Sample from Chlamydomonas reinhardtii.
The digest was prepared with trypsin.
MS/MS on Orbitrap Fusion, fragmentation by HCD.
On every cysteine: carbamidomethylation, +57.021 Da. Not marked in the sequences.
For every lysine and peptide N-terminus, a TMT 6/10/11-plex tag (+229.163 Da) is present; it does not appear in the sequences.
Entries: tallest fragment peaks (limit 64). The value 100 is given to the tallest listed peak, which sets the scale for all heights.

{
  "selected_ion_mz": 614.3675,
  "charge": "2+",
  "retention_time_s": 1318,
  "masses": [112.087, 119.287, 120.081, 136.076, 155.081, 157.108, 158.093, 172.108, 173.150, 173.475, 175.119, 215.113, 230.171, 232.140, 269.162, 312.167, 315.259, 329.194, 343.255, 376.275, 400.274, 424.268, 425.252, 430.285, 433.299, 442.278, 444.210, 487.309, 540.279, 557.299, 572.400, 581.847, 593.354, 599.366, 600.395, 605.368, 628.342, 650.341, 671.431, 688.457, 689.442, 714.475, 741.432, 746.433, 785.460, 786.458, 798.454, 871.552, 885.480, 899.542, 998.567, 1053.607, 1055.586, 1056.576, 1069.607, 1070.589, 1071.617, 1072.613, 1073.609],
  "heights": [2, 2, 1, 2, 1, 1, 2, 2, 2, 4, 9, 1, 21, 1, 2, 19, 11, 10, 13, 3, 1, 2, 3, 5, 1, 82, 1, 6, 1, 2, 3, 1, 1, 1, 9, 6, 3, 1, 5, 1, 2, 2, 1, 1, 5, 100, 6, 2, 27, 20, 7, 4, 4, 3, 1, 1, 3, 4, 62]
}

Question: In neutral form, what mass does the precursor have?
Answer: Applying (m/z − 1.00728) × 2 yields 1226.720 Da.

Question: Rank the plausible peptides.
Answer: ISGIADLPGR
Assignment confidence: secure, 99%

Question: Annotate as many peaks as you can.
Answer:
175.12,y1+
232.14,y2+
329.19,y3+
442.28,y4+
628.34,y6+
741.43,y7+
798.45,y8+
885.48,y9+
343.26,b1+
430.29,b2+
487.31,b3+
600.40,b4+
671.43,b5+
786.46,b6+
899.54,b7+
1053.61,b9+
157.11,y1-H2O+
158.09,y1-NH3+
215.11,y2-NH3+
312.17,y3-NH3+
424.27,y4-H2O+
425.25,y4-NH3+
540.28,y5-NH3+
315.26,a1+
572.40,a4+
871.55,a7+
605.37,prec-H2O++
155.08,int PG
112.09,imm. R-NH3
230.17,cleaved tag

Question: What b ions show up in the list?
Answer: b1, b2, b3, b4, b5, b6, b7 and b9.

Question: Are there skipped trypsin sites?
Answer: There are none.